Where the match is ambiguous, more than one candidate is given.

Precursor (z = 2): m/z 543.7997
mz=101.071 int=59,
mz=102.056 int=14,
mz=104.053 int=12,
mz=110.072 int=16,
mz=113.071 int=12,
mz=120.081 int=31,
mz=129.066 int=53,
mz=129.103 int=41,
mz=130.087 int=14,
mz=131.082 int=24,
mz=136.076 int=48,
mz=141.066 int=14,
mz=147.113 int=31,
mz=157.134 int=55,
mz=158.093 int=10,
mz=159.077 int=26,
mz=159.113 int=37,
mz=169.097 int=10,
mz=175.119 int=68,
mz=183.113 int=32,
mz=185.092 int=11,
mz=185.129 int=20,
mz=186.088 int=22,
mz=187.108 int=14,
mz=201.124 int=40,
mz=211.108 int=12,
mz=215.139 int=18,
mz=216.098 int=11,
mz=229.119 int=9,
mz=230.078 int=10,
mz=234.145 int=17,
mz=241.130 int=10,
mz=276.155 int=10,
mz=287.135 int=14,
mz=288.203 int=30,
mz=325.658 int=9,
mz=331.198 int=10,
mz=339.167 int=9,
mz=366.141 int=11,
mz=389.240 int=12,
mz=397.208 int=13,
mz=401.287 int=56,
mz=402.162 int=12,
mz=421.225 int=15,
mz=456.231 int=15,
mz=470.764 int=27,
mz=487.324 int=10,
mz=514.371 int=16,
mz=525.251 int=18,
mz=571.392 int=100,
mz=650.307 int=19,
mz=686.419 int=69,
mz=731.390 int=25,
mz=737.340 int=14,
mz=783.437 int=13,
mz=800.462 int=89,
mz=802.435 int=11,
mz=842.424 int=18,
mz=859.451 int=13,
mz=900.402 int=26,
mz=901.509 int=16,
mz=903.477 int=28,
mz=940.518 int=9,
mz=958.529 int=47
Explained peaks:
* 175.119 = y1
* 288.203 = y2
* 401.287 = y3
* 514.371 = y4
* 571.392 = y5
* 686.419 = y6
* 800.462 = y7
* 901.509 = y8
* 958.529 = y9
* 129.066 = b2
* 186.088 = b3
* 287.135 = b4
* 783.437 = y7-17
* 940.518 = y9-18
* 470.764 = y9-18^2
* 101.071 = a2
* 158.093 = a3
* 131.082 = int(GT-28)
* 141.066 = int(GT-18)
* 159.077 = int(GT)
* 216.098 = int(TN)
* 230.078 = int(ND)
Candidate: GAGTNDGLLIR
Confidence: firm, 99%
Molecular formula: C45H79N15O16 | Theoretical neutral mass: 1085.5829 Da | Share of listed intensity explained: 49% | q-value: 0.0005 | Neutral mass: 1085.585 Da | Stretches of unproven order: G1-A2

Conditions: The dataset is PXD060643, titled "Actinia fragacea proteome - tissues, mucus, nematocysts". The sample material stems from Actinia fragacea. Conditions of this sample: extract: SDT buffer protein extract, trypsin digest. Proteins were digested with trypsin. Acquisition details: instrument Q Exactive HF, fragmentation HCD.